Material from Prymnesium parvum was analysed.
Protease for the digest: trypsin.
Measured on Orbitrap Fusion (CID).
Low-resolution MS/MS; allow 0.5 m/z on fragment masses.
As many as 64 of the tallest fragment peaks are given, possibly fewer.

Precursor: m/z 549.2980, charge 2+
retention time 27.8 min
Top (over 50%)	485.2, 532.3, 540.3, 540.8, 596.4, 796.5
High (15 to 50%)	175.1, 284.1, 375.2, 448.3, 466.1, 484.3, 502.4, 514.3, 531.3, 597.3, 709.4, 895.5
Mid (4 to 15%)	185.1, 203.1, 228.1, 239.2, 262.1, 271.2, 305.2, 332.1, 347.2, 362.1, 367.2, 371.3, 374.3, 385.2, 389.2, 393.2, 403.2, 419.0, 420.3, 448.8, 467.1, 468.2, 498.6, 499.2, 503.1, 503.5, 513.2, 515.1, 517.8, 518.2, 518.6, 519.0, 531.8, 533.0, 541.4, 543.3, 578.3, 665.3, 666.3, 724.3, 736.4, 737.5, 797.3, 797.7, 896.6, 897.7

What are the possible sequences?
1) TTVSLPHGTGK (confidence 99%)

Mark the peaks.
596.4 is y(6), 796.5 is y(8), 540.3 is p-18^2+, 448.3 is y(9)^2+, 895.5 is y(9), 597.3 is y(6) iso1, 284.1 is b(3)-18, 484.3 is b(5)-18, 175.1 is a(2), 502.4 is b(5), 709.4 is y(7), 305.2 is y(3), 736.4 is b(7), 203.1 is b(2), 499.2 is y(5), 896.6 is y(9) iso1, 185.1 is b(2)-18, 362.1 is y(4), 371.3 is b(4)-18, 578.3 is y(6)-18, 389.2 is b(4), 737.5 is b(7) iso1

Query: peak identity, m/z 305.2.
m/z 305.2, ion y(3), the last 3 residues (TGK), charge 1+.

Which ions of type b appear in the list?
b2, b4, b5 and b7.

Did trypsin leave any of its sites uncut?
Zero.

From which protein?
Ribosomal protein (AB1Y20_022200, A0AB34JFN0), residues 98 to 108.